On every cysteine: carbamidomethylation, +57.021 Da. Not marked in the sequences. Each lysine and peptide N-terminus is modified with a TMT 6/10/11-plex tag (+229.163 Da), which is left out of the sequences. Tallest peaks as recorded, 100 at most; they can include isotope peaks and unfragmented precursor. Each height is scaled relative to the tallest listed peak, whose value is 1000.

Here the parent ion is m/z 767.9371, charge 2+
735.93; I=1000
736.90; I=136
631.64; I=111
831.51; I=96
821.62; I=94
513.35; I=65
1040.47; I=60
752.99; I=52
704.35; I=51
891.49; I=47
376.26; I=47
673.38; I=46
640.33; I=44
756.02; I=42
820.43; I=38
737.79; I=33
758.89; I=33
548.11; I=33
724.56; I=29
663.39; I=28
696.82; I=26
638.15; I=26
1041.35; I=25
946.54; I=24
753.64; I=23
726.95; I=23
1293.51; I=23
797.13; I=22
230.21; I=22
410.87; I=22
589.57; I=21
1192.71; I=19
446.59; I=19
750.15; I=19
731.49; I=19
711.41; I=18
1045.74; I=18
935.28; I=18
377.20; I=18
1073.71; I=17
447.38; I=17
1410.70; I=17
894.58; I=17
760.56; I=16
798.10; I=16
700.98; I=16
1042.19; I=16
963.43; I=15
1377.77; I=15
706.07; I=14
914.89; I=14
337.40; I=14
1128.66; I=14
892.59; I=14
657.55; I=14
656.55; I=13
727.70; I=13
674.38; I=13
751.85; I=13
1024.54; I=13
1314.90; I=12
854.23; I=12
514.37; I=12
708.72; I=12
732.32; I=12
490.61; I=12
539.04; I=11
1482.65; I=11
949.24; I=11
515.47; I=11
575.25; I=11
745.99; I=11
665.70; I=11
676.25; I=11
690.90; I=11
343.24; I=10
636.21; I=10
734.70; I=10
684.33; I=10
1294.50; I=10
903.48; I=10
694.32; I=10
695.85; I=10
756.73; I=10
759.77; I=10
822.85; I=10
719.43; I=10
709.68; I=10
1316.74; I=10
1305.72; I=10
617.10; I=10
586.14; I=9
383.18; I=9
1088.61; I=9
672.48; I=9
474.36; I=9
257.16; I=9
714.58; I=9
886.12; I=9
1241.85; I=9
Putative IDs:
1. LM[+15.9949]VDAQGQAK 90%
Elemental formula: C60[13C]8H117N15[15N]2O20S
Precursor mass error: +0.4 ppm
Explained intensity: 8%
Protein: Nucleolin S homeolog (PAPYR_8034, A0ABQ8UBH7)
Protein's organism: Paratrimastix pyriformis
Observed mass: 1533.860 Da
Residues whose order the peaks leave open: L1-V3, A5-A9
Peak annotations:
m/z 376.26: y(1) +K
m/z 831.51: y(6)
m/z 946.54: y(7) +D
m/z 589.57: b(3) +LM[+15.9949]V
m/z 704.35: b(4) +D
m/z 758.89: precursor-H2O++

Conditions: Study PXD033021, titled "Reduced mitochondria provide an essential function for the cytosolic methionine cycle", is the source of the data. The sample was sourced from Paratrimastix pyriformis. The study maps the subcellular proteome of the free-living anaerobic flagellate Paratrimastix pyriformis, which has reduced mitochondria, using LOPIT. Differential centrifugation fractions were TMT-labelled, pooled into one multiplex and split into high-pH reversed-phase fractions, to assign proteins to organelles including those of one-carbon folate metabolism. The enzyme used for digestion was trypsin. Data were collected with CID fragmentation on Orbitrap Fusion. MS2 resolution: low (0.5 m/z tolerance).